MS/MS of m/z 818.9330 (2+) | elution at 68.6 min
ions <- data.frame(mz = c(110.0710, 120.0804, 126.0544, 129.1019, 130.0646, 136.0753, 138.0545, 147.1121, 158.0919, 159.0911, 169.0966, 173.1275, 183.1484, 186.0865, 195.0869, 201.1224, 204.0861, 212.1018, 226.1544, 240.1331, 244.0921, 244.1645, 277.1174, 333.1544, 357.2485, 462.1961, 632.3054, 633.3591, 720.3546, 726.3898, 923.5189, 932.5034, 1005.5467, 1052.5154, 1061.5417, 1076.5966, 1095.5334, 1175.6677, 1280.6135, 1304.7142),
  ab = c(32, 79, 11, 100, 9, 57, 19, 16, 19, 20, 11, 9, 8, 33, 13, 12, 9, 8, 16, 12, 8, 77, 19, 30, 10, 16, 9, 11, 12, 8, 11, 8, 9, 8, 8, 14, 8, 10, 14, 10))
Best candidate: NAFEVAEKYLDIPK
Estimated confidence: 99%
Molecular formula: C76H117N17O23
Calculated monoisotopic mass: 1635.8508 Da
Error: +0.4 ppm
Matched intensity: 68%
Bonds covered: 8 of 13
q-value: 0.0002
Source protein: Alpha-actinin-4 (ACTN4, O43707)
Identified fragments:
147.1121 y1
244.1645 y2
357.2485 y3
1076.5966 y9
1175.6677 y10
1304.7142 y11
726.3898 y12^2+
186.0865 b2
333.1544 b3
462.1961 b4
632.3054 b6
1280.6135 b11
129.1019 y1-18
226.1544 y2-18
158.0919 a2
277.1174 int FE
120.0804 immonium F
136.0753 immonium Y

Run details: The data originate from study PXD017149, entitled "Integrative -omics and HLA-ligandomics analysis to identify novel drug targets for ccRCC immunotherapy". The analysed material came from Homo sapiens. Conditions of this sample: material: tumor tissue; clinical group: clear cell renal cell carcinoma; extract: HLA class II peptides (Tü39 and L243 immunoprecipitation). Protease treatment was omitted before the peptides were measured. The instrument in this experiment was LTQ Orbitrap; ions were fragmented by HCD.